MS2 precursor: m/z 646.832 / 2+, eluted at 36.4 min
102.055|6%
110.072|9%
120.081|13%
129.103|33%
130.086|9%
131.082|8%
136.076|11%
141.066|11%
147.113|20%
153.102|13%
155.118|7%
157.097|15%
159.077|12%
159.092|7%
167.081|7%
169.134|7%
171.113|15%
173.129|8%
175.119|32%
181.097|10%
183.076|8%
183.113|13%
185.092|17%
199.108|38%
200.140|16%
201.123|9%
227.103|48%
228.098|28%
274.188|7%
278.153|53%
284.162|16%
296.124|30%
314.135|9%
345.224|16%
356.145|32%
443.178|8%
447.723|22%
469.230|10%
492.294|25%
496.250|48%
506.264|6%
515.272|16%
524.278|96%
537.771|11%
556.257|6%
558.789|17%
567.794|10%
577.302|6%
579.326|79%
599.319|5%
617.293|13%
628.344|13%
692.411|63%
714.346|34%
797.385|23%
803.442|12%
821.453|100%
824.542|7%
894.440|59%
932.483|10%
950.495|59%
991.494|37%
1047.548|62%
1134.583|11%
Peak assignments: 129.103: y1-H2O, 130.086: y1-NH3, 136.076: Y immonium, 147.113: y1, 173.129: a2, 183.113: b2-H2O, 201.123: b2, 278.153: y2, 284.162: b3-H2O, 447.723: y8(2+), 496.250: y9(2+), 506.264: y4, 537.771: y10-H2O(2+), 577.302: y5, 599.319: internal PPGYAL, 617.293: internal PGYALD, 797.385: y7, 894.440: y8, 991.494: y9
Shortlist:
1) LSTPPGYALDMK [99%]
Formula: C58H93N13O18S | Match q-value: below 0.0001 | Order not fixed by the main ion series: L1-S2, G6-Y7, L9-D10

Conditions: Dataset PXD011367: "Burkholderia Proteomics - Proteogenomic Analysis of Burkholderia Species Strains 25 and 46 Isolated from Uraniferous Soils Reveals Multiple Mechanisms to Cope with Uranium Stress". The biological source of the sample is Burkholderia sp. H5.7(2011). The protease here was trypsin. Measurements were performed with Q Exactive as the instrument.